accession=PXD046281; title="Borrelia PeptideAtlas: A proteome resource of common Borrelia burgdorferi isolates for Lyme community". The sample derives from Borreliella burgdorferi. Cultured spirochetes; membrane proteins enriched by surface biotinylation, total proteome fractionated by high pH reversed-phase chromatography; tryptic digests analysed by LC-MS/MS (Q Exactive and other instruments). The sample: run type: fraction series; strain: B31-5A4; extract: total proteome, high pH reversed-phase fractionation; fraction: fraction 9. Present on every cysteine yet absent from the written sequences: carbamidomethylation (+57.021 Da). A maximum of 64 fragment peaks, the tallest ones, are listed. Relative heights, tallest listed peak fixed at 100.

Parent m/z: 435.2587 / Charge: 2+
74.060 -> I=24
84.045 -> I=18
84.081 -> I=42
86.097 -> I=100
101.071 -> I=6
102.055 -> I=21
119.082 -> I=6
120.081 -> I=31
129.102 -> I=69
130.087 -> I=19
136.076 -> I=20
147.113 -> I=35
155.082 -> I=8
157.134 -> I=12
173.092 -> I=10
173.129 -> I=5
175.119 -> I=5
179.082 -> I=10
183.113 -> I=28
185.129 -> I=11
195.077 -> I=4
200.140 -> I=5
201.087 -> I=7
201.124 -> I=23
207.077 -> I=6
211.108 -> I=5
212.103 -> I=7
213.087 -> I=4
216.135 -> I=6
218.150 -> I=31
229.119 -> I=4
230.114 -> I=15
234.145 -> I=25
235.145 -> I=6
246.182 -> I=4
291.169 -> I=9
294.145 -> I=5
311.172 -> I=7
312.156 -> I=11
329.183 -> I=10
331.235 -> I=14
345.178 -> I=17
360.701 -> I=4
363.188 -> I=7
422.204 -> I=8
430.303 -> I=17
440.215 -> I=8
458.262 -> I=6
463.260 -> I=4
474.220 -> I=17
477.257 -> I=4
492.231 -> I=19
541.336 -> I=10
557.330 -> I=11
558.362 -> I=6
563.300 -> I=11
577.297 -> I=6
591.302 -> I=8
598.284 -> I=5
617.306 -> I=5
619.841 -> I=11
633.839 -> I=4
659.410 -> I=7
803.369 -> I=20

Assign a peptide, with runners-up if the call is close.
  (pyro)-EVTQVIAK: near certain, 99%

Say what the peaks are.
147.113: y(1); 218.150: y(2); 331.235: y(3); 430.303: y(4); 558.362: y(5); 659.410: y(6); 211.108: b(2); 312.156: b(3); 440.215: b(4); 129.102: y(1)-H2O; 130.087: y(1)-NH3; 200.140: y(2)-H2O; 201.124: y(2)-NH3; 541.336: y(5)-NH3; 294.145: b(3)-H2O; 422.204: b(4)-H2O; 84.045: a(1); 183.113: a(2); 311.172: VTQ-H2O internal; 329.183: VTQ internal; 74.060: T immonium; 84.081: K-NH3 immonium; 86.097: L/I immonium; 101.071: Q immonium; 102.055: E immonium

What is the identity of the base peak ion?
The signal at m/z 86.097 is annotated L/I immonium: the immonium ion of leucine or isoleucine.